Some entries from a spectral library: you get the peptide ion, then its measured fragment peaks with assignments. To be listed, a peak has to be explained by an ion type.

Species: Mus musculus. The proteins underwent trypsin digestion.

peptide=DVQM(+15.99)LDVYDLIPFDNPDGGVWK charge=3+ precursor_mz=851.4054
101.071 5 [immonium Q]; 120.081 16 [immonium F]; 129.102 7 [y1-H2O]; 130.086 7 [y1-NH3]
136.076 22 [immonium Y]; 147.113 10 [y1]; 159.090 8 [immonium W]; 187.108 10 [a2]
200.138 8 [internal VQ-CO]; 215.102 7 [b2]; 217.133 24 [internal PF-CO]; 228.134 7 [internal VQ]
245.127 10 [internal PF]; 261.126 4 [internal M(+15.99)L]; 279.098 16 [internal YD]; 333.191 13 [y2]
343.160 10 [b3]; 360.154 13 [internal PFD]; 376.153 7 [internal M(+15.99)LD]; 378.165 6 [internal DVY]
426.197 5 [b4-CH4SO]; 490.196 17 [b4]; 493.191 5 [internal DVYD]; 504.211 7 [internal QM(+15.99)LD]
546.302 23 [y5]; 575.282 5 [a5]; 586.257 6 [b5-NH3]; 603.280 21 [b5]
607.282 6 [y11-H2O++]; 616.290 49 [y11++]; 686.276 8 [internal PFDNPD]; 700.292 6 [b6-H2O]
718.307 23 [b6]; 758.381 36 [y7]; 789.376 4 [a7]; 799.363 7 [b7-H2O]
817.375 34 [b7]; 872.423 19 [y8]; 980.445 12 [b8]; 987.453 22 [y9]
1095.465 17 [b9]; 1134.521 17 [y10]; 1208.540 9 [b10]; 1213.563 5 [y11-H2O]
1214.545 5 [y11-NH3]; 1231.572 100 [y11]
ID confidence: 99%